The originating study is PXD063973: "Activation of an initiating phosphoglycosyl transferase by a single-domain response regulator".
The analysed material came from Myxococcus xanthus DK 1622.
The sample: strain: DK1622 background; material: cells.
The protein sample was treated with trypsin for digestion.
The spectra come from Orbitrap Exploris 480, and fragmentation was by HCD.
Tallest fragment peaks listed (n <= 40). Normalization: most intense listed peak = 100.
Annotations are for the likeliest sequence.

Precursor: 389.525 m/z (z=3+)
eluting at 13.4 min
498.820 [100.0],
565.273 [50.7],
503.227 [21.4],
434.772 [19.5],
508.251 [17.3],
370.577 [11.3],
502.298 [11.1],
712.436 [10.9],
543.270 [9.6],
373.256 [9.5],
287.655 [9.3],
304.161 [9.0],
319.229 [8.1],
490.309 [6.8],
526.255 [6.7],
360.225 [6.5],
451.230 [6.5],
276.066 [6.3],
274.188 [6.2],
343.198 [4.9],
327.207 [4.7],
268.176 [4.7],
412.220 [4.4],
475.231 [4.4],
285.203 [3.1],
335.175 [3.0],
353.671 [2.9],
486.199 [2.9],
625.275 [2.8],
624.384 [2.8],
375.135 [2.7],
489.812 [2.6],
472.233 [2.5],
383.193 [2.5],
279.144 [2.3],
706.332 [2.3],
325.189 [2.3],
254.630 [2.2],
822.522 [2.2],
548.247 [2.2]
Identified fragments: y4++ (254.630) | y2 (304.161) | b3-H2O (325.189) | b3 (343.198) | internal VDC[+57.0215] (375.135) | y3 (451.230) | a4 (475.231) | b4-NH3 (486.199) | b4 (503.227) | y4 (508.251) | y5-NH3 (548.247) | y5 (565.273)
Candidate: KVDC[+57.0215]VGGFER
Match confidence: firm, 99%
Monoisotopic mass: 1165.5550 Da
Matched intensity: 32%
Cleavages seen: 6 of 9
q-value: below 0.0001
Protein: Uncharacterized protein (MXAN_3383, Q1D6Z3)